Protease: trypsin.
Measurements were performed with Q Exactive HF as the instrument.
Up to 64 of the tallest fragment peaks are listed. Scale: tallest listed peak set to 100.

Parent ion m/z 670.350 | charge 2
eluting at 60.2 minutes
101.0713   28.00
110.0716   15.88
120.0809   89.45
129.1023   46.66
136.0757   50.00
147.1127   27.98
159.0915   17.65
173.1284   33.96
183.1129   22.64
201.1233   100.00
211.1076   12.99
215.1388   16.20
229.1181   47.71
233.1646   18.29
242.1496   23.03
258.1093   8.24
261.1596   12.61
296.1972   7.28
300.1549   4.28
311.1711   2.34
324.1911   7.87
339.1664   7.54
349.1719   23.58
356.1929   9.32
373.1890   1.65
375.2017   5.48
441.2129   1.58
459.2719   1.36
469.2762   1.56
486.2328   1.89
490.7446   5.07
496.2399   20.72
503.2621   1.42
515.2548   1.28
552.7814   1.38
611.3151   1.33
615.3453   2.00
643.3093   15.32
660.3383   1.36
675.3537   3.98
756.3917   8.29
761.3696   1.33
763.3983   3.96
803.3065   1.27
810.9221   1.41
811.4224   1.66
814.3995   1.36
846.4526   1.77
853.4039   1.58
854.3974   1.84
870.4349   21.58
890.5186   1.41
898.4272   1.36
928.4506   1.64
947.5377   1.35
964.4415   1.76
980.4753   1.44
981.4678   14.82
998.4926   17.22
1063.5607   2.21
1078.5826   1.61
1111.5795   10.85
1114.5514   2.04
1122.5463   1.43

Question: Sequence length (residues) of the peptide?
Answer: 11 residues in total.

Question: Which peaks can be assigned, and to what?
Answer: [(101.0713, "immonium Q"), (120.0809, "immonium F"), (129.1023, "y1-H2O"), (147.1127, "y1"), (201.1233, "a2"), (211.1076, "b2-H2O"), (229.1181, "b2"), (233.1646, "int. LF-CO"), (242.1496, "int. IQ"), (261.1596, "int. LF"), (324.1911, "b3-H2O"), (349.1719, "y3"), (356.1929, "int. IQN"), (375.2017, "int. NLF"), (469.2762, "int. IQNL"), (490.7446, "y8-H2O^2+"), (496.2399, "y4"), (503.2621, "int. QNLF"), (643.3093, "y5"), (756.3917, "y6"), (853.4039, "y7-NH3"), (870.4349, "y7"), (980.4753, "y8-H2O"), (981.4678, "y8-NH3"), (998.4926, "y8"), (1111.5795, "y9")]

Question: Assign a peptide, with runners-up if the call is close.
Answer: EVIQNLFFSDK
Match confidence: high, 99%

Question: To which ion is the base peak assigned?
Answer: The ion a2 accounts for m/z 201.1233: the first 2 residues (EV), charge 1+, minus CO.

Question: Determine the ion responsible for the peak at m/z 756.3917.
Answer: m/z 756.3917 represents y6, namely the last 6 residues (LFFSDK), charge 1+.

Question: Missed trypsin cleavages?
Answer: No missed sites.